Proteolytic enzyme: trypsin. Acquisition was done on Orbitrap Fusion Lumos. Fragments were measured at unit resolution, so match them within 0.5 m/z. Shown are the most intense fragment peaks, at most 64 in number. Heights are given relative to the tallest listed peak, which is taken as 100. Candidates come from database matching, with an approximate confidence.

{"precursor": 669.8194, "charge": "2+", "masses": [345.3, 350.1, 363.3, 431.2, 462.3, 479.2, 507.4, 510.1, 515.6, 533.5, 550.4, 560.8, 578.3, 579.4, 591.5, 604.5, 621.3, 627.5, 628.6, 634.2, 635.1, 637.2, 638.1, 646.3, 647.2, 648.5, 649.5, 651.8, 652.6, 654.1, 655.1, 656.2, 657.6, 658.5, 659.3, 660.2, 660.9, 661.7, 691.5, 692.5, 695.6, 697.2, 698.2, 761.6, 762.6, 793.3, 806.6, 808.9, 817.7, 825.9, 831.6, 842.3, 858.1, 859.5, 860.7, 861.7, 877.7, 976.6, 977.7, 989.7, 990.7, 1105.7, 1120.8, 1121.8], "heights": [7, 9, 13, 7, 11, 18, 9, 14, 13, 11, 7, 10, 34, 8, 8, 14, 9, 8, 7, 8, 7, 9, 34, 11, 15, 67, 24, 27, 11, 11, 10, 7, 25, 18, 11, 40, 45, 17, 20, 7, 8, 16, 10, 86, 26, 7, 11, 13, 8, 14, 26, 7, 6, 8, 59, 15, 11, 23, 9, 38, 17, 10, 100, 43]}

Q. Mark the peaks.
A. 345.3 = y3-H2O, 350.1 = b3, 363.3 = y3, 431.2 = y8 2+, 462.3 = y4, 479.2 = b4, 533.5 = y5, 550.4 = a5, 578.3 = b5, 579.4 = b5 isotope, 648.5 = y6, 649.5 = y6 isotope, 660.9 = precursor-H2O 2+, 691.5 = b6, 692.5 = b6 isotope, 761.6 = y7, 762.6 = y7 isotope, 806.6 = b7, 859.5 = b8-H2O, 860.7 = y8, 861.7 = y8 isotope, 877.7 = b8, 976.6 = b9, 977.7 = b9 isotope, 989.7 = y9, 990.7 = y9 isotope, 1105.7 = b10, 1120.8 = y10, 1121.8 = y10 isotope

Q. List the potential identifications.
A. AM[Oxidation]MEVIDAVESK - 0.98

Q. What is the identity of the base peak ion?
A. At m/z 1120.8 the ion is y10, which denotes the last 10 residues (MEVIDAVESK), charge 1+.

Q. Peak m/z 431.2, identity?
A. It is y8 2+ at m/z 431.2: the last 8 residues (VIDAVESK), charge 2+.